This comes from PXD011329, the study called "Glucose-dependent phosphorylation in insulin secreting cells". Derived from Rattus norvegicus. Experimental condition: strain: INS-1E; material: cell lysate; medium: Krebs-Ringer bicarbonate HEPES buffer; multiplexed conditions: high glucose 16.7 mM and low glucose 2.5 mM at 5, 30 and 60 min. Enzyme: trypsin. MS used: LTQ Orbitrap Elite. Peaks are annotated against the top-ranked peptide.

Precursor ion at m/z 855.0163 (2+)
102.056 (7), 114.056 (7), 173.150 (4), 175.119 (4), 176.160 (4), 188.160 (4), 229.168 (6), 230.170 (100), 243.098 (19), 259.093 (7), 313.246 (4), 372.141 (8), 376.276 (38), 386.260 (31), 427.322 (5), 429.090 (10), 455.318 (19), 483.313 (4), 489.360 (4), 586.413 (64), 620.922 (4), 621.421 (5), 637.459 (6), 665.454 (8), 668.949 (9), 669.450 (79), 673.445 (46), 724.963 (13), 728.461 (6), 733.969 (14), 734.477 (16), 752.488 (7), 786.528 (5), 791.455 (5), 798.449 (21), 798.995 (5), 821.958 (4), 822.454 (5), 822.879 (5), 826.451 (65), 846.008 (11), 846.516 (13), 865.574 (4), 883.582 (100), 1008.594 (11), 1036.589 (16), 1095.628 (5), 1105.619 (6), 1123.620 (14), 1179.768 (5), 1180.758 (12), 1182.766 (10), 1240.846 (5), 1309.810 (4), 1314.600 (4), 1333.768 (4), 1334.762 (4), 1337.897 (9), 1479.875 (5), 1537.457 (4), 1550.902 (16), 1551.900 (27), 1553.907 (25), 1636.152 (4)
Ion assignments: 102.06 immonium E; 114.06 b1; 230.17 whole tag; 243.10 b2; 259.09 EE internal; 372.14 b3; 376.28 y1; 427.32 PK[+229.1629]-CO internal; 455.32 PK[+229.1629] internal; 489.36 y2; 586.41 y3; 620.92 y7++; 621.42 y7++ isotope; 665.45 PK[+229.1629]PI internal; 669.45 y8++; 673.45 y4; 724.96 y9-H2O++; 733.97 y9++; 734.48 y9++ isotope; 752.49 PK[+229.1629]PIS internal; 786.53 y5; 826.45 b5; 846.01 prec-H2O++; 846.52 prec-H2O++ isotope; 865.57 y6-H2O; 883.58 y6; 1008.59 a7; 1036.59 b7; 1095.63 a8; 1105.62 b8-H2O; 1123.62 b8; 1240.85 y7; 1333.77 b10; 1334.76 b10 isotope; 1337.90 y8
Candidate peptides: {"[+42.0106]-AEEPK[+229.1629]PISPLK[+229.1629]": "confident, 99%"}
Calculated mass: 1708.0177 Da
Matched intensity: 75%
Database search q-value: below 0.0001
Species: Rattus norvegicus
Precursor neutral mass: 1708.018 Da